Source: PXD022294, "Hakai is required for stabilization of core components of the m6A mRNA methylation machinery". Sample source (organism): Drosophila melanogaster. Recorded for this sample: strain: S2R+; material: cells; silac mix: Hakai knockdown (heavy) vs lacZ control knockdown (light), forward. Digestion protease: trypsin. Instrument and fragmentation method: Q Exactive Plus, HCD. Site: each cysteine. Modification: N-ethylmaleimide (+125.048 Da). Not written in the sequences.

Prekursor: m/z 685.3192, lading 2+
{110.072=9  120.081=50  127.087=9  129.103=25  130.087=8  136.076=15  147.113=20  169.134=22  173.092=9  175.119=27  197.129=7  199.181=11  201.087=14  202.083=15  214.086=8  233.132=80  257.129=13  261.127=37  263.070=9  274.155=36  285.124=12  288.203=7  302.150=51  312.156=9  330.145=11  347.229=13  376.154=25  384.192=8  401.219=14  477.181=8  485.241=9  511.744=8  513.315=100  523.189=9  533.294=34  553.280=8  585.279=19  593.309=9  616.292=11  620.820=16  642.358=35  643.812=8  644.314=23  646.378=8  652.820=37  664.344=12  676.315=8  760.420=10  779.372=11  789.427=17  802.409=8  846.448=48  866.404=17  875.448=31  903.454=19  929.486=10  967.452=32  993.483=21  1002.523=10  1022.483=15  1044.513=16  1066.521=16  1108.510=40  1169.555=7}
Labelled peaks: 147.113 is y1 +K, 347.229 is y3 +SL, 533.294 is y5 +GE, 646.378 is y6 +I, 760.420 is y7 +N, 875.448 is y8 +D, 1022.483 is y9 +M(+15.99), 511.744 is y9 2+, 1169.555 is y10 +F, 585.279 is y10 2+, 201.087 is b2 +EA, 129.103 is y1-H2O, 130.087 is y1-NH3, 553.280 is y10-CH4SO 2+, 330.145 is b3-H2O, 477.181 is b4-H2O, 173.092 is a2, 676.315 is parent-H2O 2+, 120.081 is imm F
ID: EAFM(+15.99)DNIGESLK, 99%
PTMs: oxidation on M4 | Matched intensity: 24% | Backbone bonds with an ion: 8 of 11 | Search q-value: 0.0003 | Protein: Nucleosomal histone kinase 1 (ball, Q7KRY6) | Location: 281-292 | Protein's organism: Drosophila melanogaster | Observed mass: 1368.624 Da | Stretches of unproven order: E1-A2, G8-E9, S10-L11